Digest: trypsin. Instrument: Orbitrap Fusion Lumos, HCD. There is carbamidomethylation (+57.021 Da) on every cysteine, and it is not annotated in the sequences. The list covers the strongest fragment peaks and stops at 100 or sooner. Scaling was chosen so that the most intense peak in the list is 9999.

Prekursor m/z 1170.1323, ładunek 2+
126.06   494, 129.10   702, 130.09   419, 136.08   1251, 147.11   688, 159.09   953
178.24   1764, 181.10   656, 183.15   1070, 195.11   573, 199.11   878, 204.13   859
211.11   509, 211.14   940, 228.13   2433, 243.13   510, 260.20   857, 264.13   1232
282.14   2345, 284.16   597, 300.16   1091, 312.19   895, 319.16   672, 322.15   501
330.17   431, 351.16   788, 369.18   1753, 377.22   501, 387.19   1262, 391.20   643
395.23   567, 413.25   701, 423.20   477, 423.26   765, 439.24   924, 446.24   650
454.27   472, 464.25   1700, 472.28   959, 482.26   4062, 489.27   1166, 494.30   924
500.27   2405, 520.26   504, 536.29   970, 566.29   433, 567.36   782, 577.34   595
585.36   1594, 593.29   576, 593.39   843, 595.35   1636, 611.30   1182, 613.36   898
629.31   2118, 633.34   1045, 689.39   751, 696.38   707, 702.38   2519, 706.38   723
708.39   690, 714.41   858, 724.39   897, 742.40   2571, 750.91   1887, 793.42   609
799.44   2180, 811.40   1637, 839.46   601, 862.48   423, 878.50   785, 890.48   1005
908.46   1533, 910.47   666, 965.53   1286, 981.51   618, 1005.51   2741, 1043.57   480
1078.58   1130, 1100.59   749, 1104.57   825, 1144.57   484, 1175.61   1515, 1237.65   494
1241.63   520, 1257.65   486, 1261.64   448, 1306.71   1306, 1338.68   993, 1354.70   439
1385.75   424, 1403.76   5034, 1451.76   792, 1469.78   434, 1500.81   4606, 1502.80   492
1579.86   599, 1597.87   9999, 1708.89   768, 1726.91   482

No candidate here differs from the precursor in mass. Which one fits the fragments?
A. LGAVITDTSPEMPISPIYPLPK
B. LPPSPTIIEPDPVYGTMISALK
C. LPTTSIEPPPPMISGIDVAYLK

The answer is C, LPTTSIEPPPPMISGIDVAYLK. Counting the matched b and y ions gives 1 for A, 5 for B and 21 for C.

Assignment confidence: 99%
Marked peaks: 147.11 is y1 +K; 260.20 is y2 +L; 423.26 is y3 +Y; 494.30 is y4 +A; 708.39 is y6 +DV; 878.50 is y8 +GI; 965.53 is y9 +S; 1306.71 is y12 +PMI; 1403.76 is y13 +P; 702.38 is y13++; 1500.81 is y14 +P; 750.91 is y14++; 1597.87 is y15 +P; 799.44 is y15++; 1726.91 is y16 +E; 211.14 is b2 +LP; 312.19 is b3 +T; 500.27 is b5 +TS; 613.36 is b6 +I; 742.40 is b7 +E; 839.46 is b8 +P; 129.10 is y1-H2O; 130.09 is y1-NH3; 1385.75 is y13-H2O; 1579.86 is y15-H2O; 1708.89 is y16-H2O; 395.23 is b4-H2O; 482.26 is b5-H2O; 595.35 is b6-H2O; 724.39 is b7-H2O; 183.15 is a2; 472.28 is a5; 585.36 is a6; 181.10 is internal PT-H2O; 195.11 is internal PP; 199.11 is internal PT; 243.13 is internal IE; 282.14 is internal PTT-H2O; 300.16 is internal PTT; 330.17 is internal SIE; 387.19 is internal PTTS; 423.20 is internal PPPM; 439.24 is internal PPMI; 520.26 is internal PPPPM; 536.29 is internal PPPMI; 629.31 is internal PTTSIE; 633.34 is internal PPPPMI; 136.08 is imm. Y